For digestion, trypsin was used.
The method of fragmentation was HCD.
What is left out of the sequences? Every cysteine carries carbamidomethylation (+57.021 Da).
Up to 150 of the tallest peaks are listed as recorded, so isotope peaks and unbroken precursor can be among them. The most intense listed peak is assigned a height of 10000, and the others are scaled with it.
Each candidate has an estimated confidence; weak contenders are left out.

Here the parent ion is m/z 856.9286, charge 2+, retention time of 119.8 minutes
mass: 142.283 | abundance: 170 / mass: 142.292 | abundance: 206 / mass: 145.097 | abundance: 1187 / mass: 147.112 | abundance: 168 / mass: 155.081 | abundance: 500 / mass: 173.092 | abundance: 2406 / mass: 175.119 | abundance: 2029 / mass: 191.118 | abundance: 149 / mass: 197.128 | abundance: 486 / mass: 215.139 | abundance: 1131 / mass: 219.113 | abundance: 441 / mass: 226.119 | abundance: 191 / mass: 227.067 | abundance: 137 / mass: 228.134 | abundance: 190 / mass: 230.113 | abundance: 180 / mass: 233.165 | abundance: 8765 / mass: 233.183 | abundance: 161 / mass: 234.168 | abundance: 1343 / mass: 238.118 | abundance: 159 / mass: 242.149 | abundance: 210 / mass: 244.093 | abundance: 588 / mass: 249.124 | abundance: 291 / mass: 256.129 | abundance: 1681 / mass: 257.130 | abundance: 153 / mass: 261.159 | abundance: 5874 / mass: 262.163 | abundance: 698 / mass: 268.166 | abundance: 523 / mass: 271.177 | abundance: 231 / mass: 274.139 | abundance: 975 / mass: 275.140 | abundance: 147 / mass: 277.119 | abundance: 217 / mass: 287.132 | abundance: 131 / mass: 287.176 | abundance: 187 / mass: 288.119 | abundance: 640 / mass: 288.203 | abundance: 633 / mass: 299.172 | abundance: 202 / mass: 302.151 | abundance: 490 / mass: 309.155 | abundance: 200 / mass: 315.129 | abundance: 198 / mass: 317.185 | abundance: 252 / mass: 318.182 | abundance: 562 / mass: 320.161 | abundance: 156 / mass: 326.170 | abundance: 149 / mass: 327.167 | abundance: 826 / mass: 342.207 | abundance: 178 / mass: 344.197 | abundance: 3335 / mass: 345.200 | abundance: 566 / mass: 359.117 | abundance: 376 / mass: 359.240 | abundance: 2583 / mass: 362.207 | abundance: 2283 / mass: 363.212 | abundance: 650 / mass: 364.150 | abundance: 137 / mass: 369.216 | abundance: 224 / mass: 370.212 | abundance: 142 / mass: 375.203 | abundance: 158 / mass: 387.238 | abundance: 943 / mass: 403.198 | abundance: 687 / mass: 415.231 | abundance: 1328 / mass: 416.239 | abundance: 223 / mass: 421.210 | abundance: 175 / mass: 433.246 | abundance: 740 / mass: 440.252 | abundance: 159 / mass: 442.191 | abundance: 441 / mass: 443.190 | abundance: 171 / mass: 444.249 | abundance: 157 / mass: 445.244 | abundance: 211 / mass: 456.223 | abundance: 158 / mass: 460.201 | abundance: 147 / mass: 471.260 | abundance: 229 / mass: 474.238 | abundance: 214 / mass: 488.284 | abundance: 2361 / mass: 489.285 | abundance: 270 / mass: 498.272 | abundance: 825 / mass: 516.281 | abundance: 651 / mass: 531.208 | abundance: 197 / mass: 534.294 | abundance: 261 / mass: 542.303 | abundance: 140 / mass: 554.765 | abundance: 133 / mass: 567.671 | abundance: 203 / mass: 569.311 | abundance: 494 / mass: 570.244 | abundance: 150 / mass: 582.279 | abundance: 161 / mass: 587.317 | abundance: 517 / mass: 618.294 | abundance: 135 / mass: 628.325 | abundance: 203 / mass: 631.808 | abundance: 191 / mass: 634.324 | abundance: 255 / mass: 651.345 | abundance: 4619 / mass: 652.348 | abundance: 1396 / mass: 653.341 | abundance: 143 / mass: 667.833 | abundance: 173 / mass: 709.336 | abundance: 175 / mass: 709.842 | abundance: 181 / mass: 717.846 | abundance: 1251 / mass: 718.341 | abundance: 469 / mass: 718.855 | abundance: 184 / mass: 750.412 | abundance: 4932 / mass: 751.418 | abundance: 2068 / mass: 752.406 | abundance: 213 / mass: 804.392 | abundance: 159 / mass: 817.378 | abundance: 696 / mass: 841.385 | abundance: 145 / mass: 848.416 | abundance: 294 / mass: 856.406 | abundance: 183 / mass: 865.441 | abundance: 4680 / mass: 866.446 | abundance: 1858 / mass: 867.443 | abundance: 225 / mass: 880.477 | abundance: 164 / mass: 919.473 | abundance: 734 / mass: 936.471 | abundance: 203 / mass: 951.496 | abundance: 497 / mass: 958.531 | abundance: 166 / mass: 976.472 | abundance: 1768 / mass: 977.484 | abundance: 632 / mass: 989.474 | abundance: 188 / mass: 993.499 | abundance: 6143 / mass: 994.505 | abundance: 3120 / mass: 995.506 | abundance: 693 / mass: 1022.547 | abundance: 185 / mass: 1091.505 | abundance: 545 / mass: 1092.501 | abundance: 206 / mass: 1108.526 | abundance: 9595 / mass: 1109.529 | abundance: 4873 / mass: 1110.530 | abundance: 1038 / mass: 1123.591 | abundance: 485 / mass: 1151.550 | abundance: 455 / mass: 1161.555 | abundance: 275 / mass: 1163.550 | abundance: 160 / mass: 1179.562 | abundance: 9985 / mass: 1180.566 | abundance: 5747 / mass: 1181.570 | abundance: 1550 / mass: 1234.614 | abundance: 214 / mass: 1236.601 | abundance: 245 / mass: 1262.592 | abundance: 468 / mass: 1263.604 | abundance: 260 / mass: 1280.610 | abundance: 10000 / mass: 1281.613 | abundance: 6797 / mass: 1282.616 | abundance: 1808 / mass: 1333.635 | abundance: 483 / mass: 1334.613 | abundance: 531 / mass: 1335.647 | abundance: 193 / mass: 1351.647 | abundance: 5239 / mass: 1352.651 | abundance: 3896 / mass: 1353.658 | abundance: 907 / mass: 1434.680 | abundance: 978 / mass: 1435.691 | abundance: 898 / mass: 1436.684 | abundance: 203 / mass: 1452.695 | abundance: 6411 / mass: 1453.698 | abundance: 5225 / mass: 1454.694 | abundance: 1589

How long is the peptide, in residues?
Residue count: 15.

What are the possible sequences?
FLTATADQDVYEALR
Match confidence: high, 99%

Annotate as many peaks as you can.
145.097	internal-TA-CO
155.081	internal-TA-H2O
173.092	internal-TA
175.119	y1
197.128	internal-LT-H2O
215.139	internal-LT
233.165	a2
234.168	a2 13C
244.093	internal-DQ
256.129	internal-TAT-H2O
257.130	internal-TAT-H2O 13C
261.159	b2
262.163	b2 13C
271.177	y2-NH3
274.139	internal-TAT
275.140	internal-TAT 13C
288.119	internal-TAD
288.203	y2
315.129	internal-ADQ
344.197	b3-H2O
345.200	b3-H2O 13C
359.117	internal-DQD
359.240	y3
362.207	b3
363.212	b3 13C
364.150	internal-YEA
415.231	b4-H2O
416.239	b4-H2O 13C
433.246	b4
471.260	y4-NH3
488.284	y4
489.285	y4 13C
516.281	b5-H2O
534.294	b5
554.765	y9++
587.317	b6-H2O
631.808	y11-H2O++
634.324	y5-NH3
651.345	y5
652.348	y5 13C
717.846	y13-H2O++
718.341	y13-H2O++ 13C
750.412	y6
751.418	y6 13C
848.416	b8
865.441	y7
866.446	y7 13C
867.443	y7 13C2
976.472	y8-NH3
977.484	y8-NH3 13C
993.499	y8
994.505	y8 13C
995.506	y8 13C2
1091.505	y9-NH3
1092.501	y9-NH3 13C
1108.526	y9
1109.529	y9 13C
1110.530	y9 13C2
1161.555	y10-H2O
1179.562	y10
1180.566	y10 13C
1181.570	y10 13C2
1262.592	y11-H2O
1263.604	y11-H2O 13C
1280.610	y11
1281.613	y11 13C
1282.616	y11 13C2
1333.635	y12-H2O
1334.613	y12-NH3
1351.647	y12
1352.651	y12 13C
1353.658	y12 13C2
1434.680	y13-H2O
1435.691	y13-H2O 13C
1436.684	y13-H2O 13C2
1452.695	y13
1453.698	y13 13C
1454.694	y13 13C2

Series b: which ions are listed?
b2, b3, b4, b5 and b8.

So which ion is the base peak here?
m/z 1280.610 is y11: the last 11 residues (TADQDVYEALR), charge 1+.